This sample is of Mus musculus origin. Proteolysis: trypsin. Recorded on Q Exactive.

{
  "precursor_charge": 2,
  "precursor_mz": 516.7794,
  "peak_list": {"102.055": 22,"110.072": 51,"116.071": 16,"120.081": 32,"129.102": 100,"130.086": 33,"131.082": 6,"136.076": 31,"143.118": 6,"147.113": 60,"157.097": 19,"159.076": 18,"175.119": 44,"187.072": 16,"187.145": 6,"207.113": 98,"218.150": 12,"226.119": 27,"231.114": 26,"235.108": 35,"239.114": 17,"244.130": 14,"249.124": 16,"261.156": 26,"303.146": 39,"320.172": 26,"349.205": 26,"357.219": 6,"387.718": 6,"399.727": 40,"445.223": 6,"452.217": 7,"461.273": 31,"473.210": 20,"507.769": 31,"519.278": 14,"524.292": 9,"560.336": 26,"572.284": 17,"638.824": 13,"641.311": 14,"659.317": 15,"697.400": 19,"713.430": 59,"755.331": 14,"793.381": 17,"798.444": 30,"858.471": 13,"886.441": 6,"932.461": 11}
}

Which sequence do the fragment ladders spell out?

Precursor m/z 516.7794 at 2+ works out to 1031.544 Da neutral mass.

Beginning at water plus a proton (19.018), read the y ions from the C-terminus:
y1 147.113: +128.095 = K
y2 261.156: +114.043 = N
y4 461.273: +200.117 = a gap that fits L/I + S, or T + V (order open)
y5 560.336: +99.063 = V
y6 697.400: +137.064 = H
y7 798.444: +101.044 = T
Taking the last y ion from MH+ leaves 234.11 = a gap that fits A + Y, or F + S, or H + P (order open)

b fragments, read from the N-terminus, starting with one proton (1.007):
b2 235.108: +234.101 = a gap that fits A + Y, or F + S, or H + P (order open)
b4 473.210: +238.102 = a gap that fits H + T (order open)
b5 572.284: +99.074 = V
b6 659.317: +87.033 = S
b8 886.441: +227.124 = a gap that fits A + R, or L/I + N, or Q + V (order open)
From the final b ion to the whole peptide (MH+ minus water): 128.10 = K

From b 659.317, y 261.156 and the neutral mass: 113.09 = L/I

What the steps support is (234.101 Da)THVSLNK; they leave the rest open. Any L could be I.

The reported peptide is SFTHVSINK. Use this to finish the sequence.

234.101 Da is SF, whose residues add up to 234.100.
Calculated mass 1031.540 Da; observed 1031.544 Da.

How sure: 0.99
Ion assignments: y1 (147.113), y2 (261.156), y4 (461.273), y5 (560.336), y6 (697.400), y6++ (349.205), y7 (798.444), y7++ (399.727), b2 (235.108), b4 (473.210), b5 (572.284), b6 (659.317), b8 (886.441), y1-H2O (129.102), y1-NH3 (130.086), y2-NH3 (244.130), b6-H2O (641.311), a2 (207.113), a4 (445.223), prec-H2O++ (507.769), internal FT-H2O (231.114), internal TH (239.114), internal FT (249.124), Imm-H (110.072), Imm-F (120.081)